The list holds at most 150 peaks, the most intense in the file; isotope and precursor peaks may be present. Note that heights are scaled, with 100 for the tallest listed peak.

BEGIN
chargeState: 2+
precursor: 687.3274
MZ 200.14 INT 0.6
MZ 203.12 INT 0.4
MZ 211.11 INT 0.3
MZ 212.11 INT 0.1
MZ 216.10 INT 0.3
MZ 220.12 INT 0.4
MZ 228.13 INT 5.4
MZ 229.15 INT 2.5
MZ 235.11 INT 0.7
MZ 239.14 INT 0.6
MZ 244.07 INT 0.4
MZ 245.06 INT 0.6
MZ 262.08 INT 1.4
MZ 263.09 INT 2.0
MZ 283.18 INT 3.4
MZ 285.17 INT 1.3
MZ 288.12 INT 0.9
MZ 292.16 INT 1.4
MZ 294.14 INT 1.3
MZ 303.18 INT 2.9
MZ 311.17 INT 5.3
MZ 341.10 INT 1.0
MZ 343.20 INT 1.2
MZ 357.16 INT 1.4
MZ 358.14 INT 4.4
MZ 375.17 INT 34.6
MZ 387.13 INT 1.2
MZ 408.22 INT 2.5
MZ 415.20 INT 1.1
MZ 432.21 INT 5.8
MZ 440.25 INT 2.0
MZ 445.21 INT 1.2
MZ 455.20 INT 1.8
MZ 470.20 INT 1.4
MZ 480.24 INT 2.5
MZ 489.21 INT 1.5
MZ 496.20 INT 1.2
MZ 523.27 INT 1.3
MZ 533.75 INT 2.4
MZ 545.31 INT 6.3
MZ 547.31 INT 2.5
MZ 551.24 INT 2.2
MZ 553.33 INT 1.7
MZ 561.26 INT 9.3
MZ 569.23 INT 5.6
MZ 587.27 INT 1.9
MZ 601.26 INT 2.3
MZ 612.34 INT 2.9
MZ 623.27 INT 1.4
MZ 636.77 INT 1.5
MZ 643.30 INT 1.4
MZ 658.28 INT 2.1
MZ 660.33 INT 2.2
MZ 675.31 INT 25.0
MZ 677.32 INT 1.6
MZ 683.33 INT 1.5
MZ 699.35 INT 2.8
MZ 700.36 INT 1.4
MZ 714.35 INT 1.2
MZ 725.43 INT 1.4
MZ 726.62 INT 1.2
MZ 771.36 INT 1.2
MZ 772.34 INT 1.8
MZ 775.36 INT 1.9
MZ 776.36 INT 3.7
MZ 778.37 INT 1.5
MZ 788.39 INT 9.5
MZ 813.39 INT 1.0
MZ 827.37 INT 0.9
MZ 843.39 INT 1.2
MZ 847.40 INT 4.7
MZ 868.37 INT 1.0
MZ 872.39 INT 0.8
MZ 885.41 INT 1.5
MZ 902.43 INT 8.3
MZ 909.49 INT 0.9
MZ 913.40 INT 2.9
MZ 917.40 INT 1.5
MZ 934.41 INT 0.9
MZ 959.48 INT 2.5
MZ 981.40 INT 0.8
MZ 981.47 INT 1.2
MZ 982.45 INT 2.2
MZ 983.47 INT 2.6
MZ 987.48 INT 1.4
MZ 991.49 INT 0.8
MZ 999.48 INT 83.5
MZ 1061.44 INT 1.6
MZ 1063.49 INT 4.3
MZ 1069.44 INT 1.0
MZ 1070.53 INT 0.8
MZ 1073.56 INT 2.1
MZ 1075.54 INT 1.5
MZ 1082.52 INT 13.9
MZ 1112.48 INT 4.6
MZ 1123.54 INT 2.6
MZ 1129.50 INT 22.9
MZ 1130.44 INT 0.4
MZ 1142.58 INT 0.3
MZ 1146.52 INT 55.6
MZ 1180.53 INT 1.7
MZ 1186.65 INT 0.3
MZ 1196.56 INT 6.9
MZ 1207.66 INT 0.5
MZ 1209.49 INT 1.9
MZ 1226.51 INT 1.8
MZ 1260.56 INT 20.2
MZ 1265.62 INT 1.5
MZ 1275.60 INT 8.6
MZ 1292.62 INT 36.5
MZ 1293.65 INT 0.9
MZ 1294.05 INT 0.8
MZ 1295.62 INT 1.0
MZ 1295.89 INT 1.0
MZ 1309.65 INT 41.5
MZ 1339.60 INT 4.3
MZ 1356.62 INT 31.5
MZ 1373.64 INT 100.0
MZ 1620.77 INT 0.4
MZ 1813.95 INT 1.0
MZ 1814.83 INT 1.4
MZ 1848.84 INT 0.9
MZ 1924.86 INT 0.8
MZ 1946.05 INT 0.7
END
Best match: LNM(+15.99)PNLNEEQR [secure, 99%]
Modified residues: oxidation on M3; Mass error: -0.2 ppm; Matched intensity: 63%; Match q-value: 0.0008; Taxon: Staphylococcus aureus; Neutral mass: 1372.640 Da; Peptide ends: one end was not made by the enzyme
Marked peaks:
mz,ion
200.14,a_2
211.11,b_2-NH3
212.11,b_2-NH3 isotope
228.13,b_2
303.18,y_2
311.17,b_3-CH4SO
357.16,b_3-H2O
358.14,b_3-NH3
375.17,b_3
408.22,b_4-CH4SO
415.20,y_3-NH3
432.21,y_3
455.20,b_4-NH3
561.26,y_4
569.23,b_5-NH3
658.28,y_5-NH3
675.31,y_5
699.35,b_6
771.36,y_6-NH3
788.39,y_6
813.39,b_7
885.41,y_7-NH3
902.43,y_7
981.47,y_8-H2O
982.45,y_8-NH3
983.47,y_8-NH3 isotope
999.48,y_8
1082.52,y_9-CH4SO
1129.50,y_9-NH3
1146.52,y_9
1196.56,y_10-CH4SO
1260.56,y_10
1373.64,p

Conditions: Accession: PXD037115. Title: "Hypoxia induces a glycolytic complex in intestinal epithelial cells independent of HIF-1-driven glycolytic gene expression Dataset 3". The sample under study is from Homo sapiens. Sample conditions: strain: Caco-2; material: cells. Digestion of the proteins employed trypsin. Spectra from Q Exactive. Peaks come from MaxQuant's processed lists, in which most multiply charged fragments are given as 1+.